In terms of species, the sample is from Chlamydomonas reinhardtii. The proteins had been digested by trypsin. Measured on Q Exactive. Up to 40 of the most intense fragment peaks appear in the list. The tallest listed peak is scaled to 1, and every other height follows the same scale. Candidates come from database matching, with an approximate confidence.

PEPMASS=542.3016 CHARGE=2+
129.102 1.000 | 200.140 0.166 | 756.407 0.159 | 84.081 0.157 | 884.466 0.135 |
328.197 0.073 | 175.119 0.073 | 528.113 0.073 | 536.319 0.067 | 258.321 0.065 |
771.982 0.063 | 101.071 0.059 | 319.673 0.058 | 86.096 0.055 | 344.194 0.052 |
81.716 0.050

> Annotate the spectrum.
175.12: y1 +R, 536.32: y4 +VVY, 756.41: y6 +GY, 884.47: y7 +Q, 200.14: b2 +AK, 328.20: b3 +Q, 84.08: immonium K-NH3, 101.07: immonium Q

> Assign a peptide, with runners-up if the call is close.
AKQGYVVYR
Assignment confidence: 0.99
Could also be: none

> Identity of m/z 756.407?
You are looking at y6 at m/z 756.407, which corresponds to the last 6 residues (GYVVYR), charge 1+.